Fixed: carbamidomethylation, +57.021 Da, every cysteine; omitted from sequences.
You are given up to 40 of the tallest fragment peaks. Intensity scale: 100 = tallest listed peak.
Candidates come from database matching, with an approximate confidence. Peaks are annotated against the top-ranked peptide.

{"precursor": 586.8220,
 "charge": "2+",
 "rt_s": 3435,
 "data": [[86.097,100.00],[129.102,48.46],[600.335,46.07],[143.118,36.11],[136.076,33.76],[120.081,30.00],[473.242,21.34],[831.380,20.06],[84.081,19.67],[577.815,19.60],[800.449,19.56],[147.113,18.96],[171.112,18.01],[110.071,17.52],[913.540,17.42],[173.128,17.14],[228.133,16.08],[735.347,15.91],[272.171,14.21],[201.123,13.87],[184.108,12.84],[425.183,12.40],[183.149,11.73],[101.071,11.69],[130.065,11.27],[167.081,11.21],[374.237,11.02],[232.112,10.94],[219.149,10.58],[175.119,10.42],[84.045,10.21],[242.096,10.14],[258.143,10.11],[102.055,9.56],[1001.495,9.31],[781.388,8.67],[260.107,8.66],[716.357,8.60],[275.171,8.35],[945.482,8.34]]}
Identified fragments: 147.113 y1 +K, 275.171 y2 +Q, 374.237 y3 +V, 600.335 y5 +PE, 800.449 y7 +SL, 913.540 y8 +L, 260.107 b2 +QM, 129.102 y1-18, 258.143 y2-17, 242.096 b2-18, 781.388 b7-18, 101.071 a1, 232.112 a2, 577.815 precursor-18^2+, 173.128 int. LS-28, 201.123 int. LS, 84.045 immonium E-18, 84.081 immonium K-17, 86.097 immonium L/I, 102.055 immonium E
Call: QMLSLPEVQK
How sure: 99%
PTMs: none
Chemical formula: C51H89N13O16S
Monoisotopic mass: 1171.6271 Da
Precursor mass error: +2.0 ppm
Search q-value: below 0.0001
Taxon: Nasonia vitripennis
Observed mass: 1171.629 Da
Probable second peptide in the scan: GLGLDDSLEPR [z=2] - 171.112 b2, 175.119 y1, 228.133 b3, 272.171 y2, 716.357 y6, 831.380 y7, 1001.495 y9

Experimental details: The sample material stems from Nasonia vitripennis. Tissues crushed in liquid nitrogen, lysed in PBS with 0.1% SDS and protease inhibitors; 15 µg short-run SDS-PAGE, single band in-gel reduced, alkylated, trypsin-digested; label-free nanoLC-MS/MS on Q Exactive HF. The digestion used trypsin. The mass spectrometer was Q Exactive HF.